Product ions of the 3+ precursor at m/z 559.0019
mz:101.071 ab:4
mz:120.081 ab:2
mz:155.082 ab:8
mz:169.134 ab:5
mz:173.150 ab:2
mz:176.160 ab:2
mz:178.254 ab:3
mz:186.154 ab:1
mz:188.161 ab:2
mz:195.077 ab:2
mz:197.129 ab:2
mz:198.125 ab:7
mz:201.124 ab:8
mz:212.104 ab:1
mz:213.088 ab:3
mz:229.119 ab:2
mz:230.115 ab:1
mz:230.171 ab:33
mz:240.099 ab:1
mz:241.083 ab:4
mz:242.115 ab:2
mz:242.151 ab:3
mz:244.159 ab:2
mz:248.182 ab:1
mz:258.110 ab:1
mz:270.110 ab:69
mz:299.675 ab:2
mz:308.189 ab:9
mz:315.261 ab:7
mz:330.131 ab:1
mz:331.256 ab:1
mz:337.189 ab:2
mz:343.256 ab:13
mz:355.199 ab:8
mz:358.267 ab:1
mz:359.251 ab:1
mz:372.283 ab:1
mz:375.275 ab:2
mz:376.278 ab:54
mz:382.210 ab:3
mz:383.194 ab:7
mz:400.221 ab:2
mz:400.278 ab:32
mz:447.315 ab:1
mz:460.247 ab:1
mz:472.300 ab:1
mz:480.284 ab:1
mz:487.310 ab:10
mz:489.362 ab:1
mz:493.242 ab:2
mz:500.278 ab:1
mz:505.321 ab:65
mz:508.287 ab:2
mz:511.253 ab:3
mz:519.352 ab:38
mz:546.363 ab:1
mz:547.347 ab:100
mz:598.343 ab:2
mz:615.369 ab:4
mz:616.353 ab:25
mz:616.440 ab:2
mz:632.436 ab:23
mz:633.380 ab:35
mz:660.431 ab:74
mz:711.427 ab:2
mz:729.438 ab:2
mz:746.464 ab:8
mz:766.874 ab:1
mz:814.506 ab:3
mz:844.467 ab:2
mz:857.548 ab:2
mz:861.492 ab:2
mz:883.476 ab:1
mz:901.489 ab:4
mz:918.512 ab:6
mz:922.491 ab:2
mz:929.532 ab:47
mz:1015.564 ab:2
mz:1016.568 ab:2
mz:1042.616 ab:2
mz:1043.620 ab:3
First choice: [+229.1629]-LGFLPGDLQEK[+229.1629] (confidence 99%)
PTMs: a TMT 6/10/11-plex tag on the N-terminus and a TMT 6/10/11-plex tag on K11
Precursor error: +4.8 ppm
Cleavages seen: 10 of 10
From protein: PhoH-like protein (Dhaf_4280, B8FUL5)
Observed mass: 1673.984 Da
Labelled peaks:
mz,ion
101.071,imm Q
120.081,imm F
155.082,internal-PG
201.124,internal-DL-CO
229.119,internal-DL
230.115,internal-QE-CO
230.171,tag ion
240.099,internal-QE-H2O
242.151,internal-LQ
244.159,y2-H2O²⁺
258.110,internal-QE
270.110,internal-PGD
308.189,y3-H2O²⁺
315.261,a1
343.256,b1
358.267,y1-H2O
359.251,y1-NH3
372.283,a2
376.278,y1
383.194,internal-LPGD
400.278,b2
487.310,y2-H2O
505.321,y2
508.287,y7²⁺
511.253,internal-PGDLQ
519.352,a3
547.347,b3
615.369,y3-H2O
616.353,y3-NH3
632.436,a4
633.380,y3
660.431,b4
729.438,y4-NH3
746.464,y4
814.506,b6
844.467,y5-NH3
861.492,y5
901.489,y6-NH3
918.512,y6
929.532,b7
1015.564,y7
1016.568,y7 M+1
1042.616,b8
1043.620,b8 M+1

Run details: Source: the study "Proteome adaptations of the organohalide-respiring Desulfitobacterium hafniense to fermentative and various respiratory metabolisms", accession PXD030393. Species sampled: Desulfitobacterium hafniense DCB-2. Recorded for this sample: strain: DCB-2; material: cells; extract: OFF-Gel peptide fraction; fraction: 02. The protein sample was treated with trypsin for digestion. Precursors were fragmented using HCD; instrument: Orbitrap Fusion Lumos.